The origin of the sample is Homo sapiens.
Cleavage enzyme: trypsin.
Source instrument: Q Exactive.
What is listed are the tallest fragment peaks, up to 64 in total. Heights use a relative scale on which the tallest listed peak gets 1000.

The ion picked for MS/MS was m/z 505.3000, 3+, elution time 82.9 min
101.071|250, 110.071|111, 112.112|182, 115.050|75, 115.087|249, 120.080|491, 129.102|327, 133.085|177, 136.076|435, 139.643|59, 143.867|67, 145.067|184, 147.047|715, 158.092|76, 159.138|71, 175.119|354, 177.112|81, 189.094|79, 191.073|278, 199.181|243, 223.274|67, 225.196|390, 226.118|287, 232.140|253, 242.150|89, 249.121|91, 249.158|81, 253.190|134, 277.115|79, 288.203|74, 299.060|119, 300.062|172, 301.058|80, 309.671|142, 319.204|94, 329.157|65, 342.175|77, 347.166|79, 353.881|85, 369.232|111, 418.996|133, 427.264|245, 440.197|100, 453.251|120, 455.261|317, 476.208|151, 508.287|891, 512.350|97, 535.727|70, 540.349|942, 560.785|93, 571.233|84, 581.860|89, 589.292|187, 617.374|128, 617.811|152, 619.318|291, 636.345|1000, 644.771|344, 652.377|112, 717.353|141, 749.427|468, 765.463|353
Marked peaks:
y1 +R: 175.12
y2 +L: 288.20
y4 +GY: 508.29
y5 +Q: 636.35
y6 +L: 749.43
b3 +IK[GG]A: 427.26
b4 +I: 540.35
b5^2 +P: 319.20
b6 +Q: 765.46
y1-NH3: 158.09
y5-NH3: 619.32
immonium Q: 101.07
immonium Y: 136.08
Rank 1: IK[GG]AIPQLQGYLR (firm, 99%)
Precursor mass error: +0.3 ppm
Intensity explained: 40%
Bond coverage: 8 of 11
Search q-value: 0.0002
Protein match: Large ribosomal subunit protein eL6 (RPL6, Q02878)
Precursor neutral mass: 1512.878 Da